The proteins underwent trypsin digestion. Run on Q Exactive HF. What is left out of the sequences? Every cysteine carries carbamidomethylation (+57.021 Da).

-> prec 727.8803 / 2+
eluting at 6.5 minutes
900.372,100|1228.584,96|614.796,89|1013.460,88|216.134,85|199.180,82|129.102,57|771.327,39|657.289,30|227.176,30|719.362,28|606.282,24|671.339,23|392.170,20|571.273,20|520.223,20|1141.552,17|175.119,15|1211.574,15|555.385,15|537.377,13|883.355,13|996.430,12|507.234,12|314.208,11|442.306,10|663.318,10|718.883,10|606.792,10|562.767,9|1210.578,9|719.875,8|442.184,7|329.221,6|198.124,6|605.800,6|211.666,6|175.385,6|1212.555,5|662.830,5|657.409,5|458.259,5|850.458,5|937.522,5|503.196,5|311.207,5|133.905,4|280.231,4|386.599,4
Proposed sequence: IISKIENHQGCR
P(correct): 0.99
Mods: only the fixed ones
Formula: C60H103N21O19S
Bonds covered: 10 of 11
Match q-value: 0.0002
Marked peaks:
- y1+, 175.12
- y3+, 392.17
- y4+, 520.22
- y5+, 657.29
- y6+, 771.33
- y7+, 900.37
- y8+, 1013.46
- y8++, 507.23
- y9+, 1141.55
- y9++, 571.27
- y10+, 1228.58
- y10++, 614.80
- y11++, 671.34
- b2+, 227.18
- b3+, 314.21
- b4+, 442.31
- b5+, 555.39
- y4-NH3+, 503.20
- y7-NH3+, 883.36
- y7-NH3++, 442.18
- y8-NH3+, 996.43
- y9-NH3++, 562.77
- y10-H2O+, 1210.58
- y10-NH3+, 1211.57
- y10-H2O++, 605.80
- y10-NH3++, 606.28
- y11-NH3++, 662.83
- b5-H2O+, 537.38
- a2+, 199.18
- parent-H2O++, 718.88
- parent-NH3++, 719.36
- internal SK-H2O, 198.12
- internal SK, 216.13
- internal SKIE, 458.26